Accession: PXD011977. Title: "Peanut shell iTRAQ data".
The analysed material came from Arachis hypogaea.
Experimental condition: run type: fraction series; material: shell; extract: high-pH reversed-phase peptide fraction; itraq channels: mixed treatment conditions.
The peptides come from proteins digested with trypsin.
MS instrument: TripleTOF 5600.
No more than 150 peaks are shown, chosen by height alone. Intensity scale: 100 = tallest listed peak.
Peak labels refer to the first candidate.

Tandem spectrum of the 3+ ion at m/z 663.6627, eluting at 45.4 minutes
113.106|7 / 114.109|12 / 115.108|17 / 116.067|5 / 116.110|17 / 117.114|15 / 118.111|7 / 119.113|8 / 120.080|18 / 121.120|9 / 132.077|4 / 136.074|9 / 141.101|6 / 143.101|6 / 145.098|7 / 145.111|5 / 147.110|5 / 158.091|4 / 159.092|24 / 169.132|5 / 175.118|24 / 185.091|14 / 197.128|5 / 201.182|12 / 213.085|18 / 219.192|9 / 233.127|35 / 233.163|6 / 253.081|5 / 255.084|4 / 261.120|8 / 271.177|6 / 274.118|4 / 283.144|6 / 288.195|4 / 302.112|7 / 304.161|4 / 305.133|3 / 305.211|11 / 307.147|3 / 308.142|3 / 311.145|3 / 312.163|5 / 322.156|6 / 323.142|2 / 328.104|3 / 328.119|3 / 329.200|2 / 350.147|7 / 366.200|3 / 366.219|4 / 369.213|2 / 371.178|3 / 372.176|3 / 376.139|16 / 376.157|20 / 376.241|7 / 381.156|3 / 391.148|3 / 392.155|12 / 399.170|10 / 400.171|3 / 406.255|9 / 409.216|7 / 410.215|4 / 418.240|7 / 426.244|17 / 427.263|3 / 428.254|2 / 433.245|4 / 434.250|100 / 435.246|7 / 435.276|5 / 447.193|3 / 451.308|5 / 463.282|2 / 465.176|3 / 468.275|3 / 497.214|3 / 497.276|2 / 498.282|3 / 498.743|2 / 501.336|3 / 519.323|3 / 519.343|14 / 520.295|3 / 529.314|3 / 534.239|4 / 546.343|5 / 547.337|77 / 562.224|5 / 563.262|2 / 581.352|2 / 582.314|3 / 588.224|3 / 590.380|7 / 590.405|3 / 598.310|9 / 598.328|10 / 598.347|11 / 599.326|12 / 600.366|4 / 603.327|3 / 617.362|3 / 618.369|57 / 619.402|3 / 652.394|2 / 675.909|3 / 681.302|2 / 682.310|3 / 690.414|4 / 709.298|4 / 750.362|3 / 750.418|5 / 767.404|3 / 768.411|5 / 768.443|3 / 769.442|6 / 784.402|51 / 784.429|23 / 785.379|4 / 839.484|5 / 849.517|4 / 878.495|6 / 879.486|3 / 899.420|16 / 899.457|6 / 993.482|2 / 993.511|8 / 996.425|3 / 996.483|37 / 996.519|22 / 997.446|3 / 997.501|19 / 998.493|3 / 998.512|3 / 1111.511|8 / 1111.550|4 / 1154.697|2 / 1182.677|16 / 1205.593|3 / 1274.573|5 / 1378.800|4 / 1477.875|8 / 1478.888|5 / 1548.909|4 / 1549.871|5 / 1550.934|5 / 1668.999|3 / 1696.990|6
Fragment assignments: 113.106 tag reporter, 114.109 tag reporter, 115.108 tag reporter, 116.110 tag reporter, 117.114 tag reporter, 118.111 tag reporter, 119.113 tag reporter, 121.120 tag reporter, 136.074 imm. Y, 158.091 y1-NH3, 159.092 imm. W, 175.118 y1, 185.091 internal DP-CO, 213.085 internal DP, 233.127 internal PY-CO, 261.120 internal PY, 271.177 y2-NH3, 274.118 internal DW-CO, 288.195 y2, 302.112 internal DW, 305.211 whole tag, 350.147 internal WY, 406.255 a1, 418.240 y3-NH3, 434.250 b1, 435.276 y3, 465.176 internal DWY, 497.214 internal WYF, 498.743 y7(2+), 519.343 a2, 529.314 b2-H2O, 547.337 b2, 562.224 internal PDWY, 588.224 internal PYDPD, 590.380 a3, 598.328 y4, 600.366 b3-H2O, 618.369 b3, 784.402 y5, 878.495 b5, 899.420 y6, 993.511 b6, 996.483 y7, 1111.511 y8, 1205.593 b8, 1274.573 y9
Peptide: [+304.2054]-ELAPYDPDWYFIR
Reliability: 0.99
Mods: an iTRAQ 8-plex tag on the N-terminus | Elemental formula: C89[13C]7H133N20[15N]O25 | Monoisotopic mass: 1987.9987 Da | Precursor error: -16.3 ppm | Explained intensity: 55% | Bond coverage: 12 of 12 | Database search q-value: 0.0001 | Observed mass: 1987.966 Da
Apparently also in the isolation window: [+304.2054]-ASGTEK[+304.2054]PVVAFIAGLTAPPGR (4+), giving 426.244 y4, 497.276 y5, 520.295 b3, 1182.677 b6, 1378.800 b8, 1477.875 b9, 1548.909 b10